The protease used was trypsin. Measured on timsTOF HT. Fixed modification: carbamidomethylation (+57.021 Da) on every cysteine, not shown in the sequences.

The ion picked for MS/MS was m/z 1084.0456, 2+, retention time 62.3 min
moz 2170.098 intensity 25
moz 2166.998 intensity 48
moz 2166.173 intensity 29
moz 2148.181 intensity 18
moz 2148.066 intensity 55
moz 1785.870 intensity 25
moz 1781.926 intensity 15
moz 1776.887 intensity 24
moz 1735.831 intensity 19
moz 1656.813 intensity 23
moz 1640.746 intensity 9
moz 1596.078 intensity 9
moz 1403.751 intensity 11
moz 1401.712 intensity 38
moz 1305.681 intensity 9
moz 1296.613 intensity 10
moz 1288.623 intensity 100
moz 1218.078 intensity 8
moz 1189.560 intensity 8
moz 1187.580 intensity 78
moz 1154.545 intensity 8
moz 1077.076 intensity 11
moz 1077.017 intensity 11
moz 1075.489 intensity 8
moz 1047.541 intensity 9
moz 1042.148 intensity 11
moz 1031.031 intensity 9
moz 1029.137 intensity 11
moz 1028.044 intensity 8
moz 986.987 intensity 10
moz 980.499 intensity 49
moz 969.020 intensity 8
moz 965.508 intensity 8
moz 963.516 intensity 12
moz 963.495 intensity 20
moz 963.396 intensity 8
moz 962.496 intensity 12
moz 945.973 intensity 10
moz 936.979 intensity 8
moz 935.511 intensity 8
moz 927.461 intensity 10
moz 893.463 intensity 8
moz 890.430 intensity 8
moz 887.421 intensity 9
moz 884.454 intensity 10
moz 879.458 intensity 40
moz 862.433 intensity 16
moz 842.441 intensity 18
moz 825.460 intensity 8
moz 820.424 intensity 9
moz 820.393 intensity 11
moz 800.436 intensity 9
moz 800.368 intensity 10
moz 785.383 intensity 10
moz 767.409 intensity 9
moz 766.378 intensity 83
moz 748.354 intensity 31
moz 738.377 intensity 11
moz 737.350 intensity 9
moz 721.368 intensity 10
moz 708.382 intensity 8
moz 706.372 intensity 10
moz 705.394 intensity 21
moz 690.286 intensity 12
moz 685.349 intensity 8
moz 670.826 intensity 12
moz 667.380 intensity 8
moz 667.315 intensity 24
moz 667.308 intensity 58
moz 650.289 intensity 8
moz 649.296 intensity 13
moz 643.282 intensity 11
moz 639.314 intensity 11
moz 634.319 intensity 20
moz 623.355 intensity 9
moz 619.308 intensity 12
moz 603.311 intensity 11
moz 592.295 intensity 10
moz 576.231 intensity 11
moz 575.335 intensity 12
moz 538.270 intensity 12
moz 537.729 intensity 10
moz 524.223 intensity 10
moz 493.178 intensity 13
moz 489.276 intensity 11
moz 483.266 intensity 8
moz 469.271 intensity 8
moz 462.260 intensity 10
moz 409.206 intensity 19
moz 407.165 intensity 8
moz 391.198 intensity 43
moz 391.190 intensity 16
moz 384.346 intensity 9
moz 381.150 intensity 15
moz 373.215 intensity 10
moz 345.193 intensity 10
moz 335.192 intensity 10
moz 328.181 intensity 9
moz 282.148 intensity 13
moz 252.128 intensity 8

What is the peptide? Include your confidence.
NYIFEVITPYYNLQFDK - near certain

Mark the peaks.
{"391.198": "b3", "409.206": "y3", "538.270": "b4", "639.314": "a5", "649.296": "b5-H2O", "650.289": "b5-NH3", "667.308": "b5", "748.354": "b6-H2O", "766.378": "b6", "862.433": "b7-NH3", "879.458": "b7", "927.461": "y7", "936.979": "y15-NH3²⁺", "962.496": "b8-H2O", "963.495": "b8-NH3", "980.499": "b8", "1187.580": "y9", "1288.623": "y10", "1401.712": "y11", "1776.887": "y14"}